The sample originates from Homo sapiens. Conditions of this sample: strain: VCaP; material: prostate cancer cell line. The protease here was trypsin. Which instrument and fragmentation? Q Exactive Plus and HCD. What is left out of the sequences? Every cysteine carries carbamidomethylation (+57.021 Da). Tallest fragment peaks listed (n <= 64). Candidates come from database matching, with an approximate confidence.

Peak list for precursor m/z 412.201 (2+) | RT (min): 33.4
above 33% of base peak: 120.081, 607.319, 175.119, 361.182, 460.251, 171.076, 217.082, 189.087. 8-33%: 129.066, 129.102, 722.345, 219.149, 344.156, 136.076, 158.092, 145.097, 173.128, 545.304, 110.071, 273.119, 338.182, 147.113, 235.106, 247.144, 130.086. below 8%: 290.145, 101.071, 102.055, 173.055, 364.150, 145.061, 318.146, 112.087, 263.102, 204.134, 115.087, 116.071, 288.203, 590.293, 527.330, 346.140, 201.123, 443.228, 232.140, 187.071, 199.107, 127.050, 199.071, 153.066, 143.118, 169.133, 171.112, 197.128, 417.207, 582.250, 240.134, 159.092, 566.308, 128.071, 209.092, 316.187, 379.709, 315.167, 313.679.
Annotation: y1 +R at 175.119, y2 +D at 290.145, y3 +A at 361.182, y4 +V at 460.251, y5 +F at 607.319, y6 +D at 722.345, b2 +TD at 217.082, b3 +F at 364.150, y1-NH3 at 158.092, y2-NH3 at 273.119, y3-NH3 at 344.156, y4-NH3 at 443.228, y5-NH3 at 590.293, b2-H2O at 199.071, b3-H2O at 346.140, a2 at 189.087, VA-CO internal at 143.118, VA internal at 171.112, AD internal at 187.071, FV-CO internal at 219.149, DF-CO internal at 235.106, FV internal at 247.144, DF internal at 263.102, Imm-R-NH3 at 112.087, Imm-F at 120.081
Shortlist:
1. TDFVADR (confident, 99%)
Monoisotopic mass: 822.3872 Da
Intensity explained: 68%
Bonds covered: 6 of 6
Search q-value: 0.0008
Protein: Isocitrate dehydrogenase [NADP], mitochondrial (IDH2, P48735)
Species: Homo sapiens
Specificity: one end was not made by the enzyme
Stretches of unproven order: none